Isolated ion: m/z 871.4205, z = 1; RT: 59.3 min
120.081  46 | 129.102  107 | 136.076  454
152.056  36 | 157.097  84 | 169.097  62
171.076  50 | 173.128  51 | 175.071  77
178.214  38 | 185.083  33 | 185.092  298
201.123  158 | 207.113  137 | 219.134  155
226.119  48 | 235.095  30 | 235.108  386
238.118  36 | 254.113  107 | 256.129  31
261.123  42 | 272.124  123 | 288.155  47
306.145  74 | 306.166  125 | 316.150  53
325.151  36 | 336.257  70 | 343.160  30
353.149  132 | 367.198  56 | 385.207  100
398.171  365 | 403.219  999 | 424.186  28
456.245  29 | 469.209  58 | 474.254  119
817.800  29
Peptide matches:
* YAYAPSSL | 99%
Modified residues: none
Formula: C41H58N8O13
Theoretical neutral mass: 870.4123 Da
Intensity explained: 82%
Bond coverage: 5 of 7
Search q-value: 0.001
Source protein: YTH domain-containing family protein 2 (YTHDF2, Q9Y5A9)
Protein positions: 153-160
Organism: Homo sapiens
Neutral mass: 870.413 Da
Residues whose order the peaks leave open: Y1-A2, S7-L8
Fragment assignments:
- imm Y, 136.076
- int. PS-CO, 157.097
- int. AP, 169.097
- int. SS, 175.071
- int. PS, 185.092
- y2-H2O, 201.123
- a2, 207.113
- y2, 219.134
- b2, 235.108
- int. APS-H2O, 238.118
- int. PSS-H2O, 254.113
- int. APS, 256.129
- int. PSS, 272.124
- y3-H2O, 288.155
- int. AYA, 306.145
- y3, 306.166
- int. APSS, 343.160
- y4-H2O, 385.207
- b3, 398.171
- y4, 403.219
- y5-H2O, 456.245
- b4, 469.209
- y5, 474.254

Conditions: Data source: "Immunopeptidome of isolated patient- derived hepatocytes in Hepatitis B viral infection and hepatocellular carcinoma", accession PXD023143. The sample originates from Homo sapiens. Experimental condition: extract: HLA-I bound peptides (immunoprecipitation). The peptides went into the measurement without being digested by a protease. Instrument: Orbitrap Fusion Lumos (fragmentation by HCD).